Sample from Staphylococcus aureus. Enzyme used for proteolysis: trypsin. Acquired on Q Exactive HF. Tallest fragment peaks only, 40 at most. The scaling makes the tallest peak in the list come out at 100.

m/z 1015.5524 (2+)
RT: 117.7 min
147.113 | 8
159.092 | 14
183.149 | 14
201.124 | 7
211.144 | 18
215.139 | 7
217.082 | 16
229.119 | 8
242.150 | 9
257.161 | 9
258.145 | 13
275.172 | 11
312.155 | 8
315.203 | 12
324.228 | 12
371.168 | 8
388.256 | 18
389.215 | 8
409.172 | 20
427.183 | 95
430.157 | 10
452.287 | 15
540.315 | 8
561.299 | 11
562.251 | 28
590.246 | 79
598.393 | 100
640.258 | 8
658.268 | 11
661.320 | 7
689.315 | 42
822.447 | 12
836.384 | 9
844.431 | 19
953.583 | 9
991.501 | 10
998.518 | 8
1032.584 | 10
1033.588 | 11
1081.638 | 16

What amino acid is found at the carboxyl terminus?
Lysine, K.

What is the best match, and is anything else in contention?
[Gln->pyro-Glu]-QVTDYVFIGAGGGAIPLLQK - very high

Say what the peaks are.
y1 = 147.11, y2 = 275.17, y3 = 388.26, y5 = 598.39, y10 = 953.58, y12 = 1081.64, b3 = 312.16, b4 = 427.18, b5 = 590.25, b6 = 689.32, b7 = 836.38, y2-H2O = 257.16, y2-NH3 = 258.15, b4-H2O = 409.17, a5 = 562.25, a6 = 661.32, int(IP-CO) = 183.15, int(VT) = 201.12, int(IP) = 211.14, int(TD) = 217.08, int(LQ) = 242.15, int(IPL) = 324.23, int(PLLQ) = 452.29

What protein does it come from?
Probable malate:quinone oxidoreductase 2 (mqo2, P65424), residues 235 to 254.

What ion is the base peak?
The peak at m/z 598.393 is y5: the last 5 residues (PLLQK), charge 1+.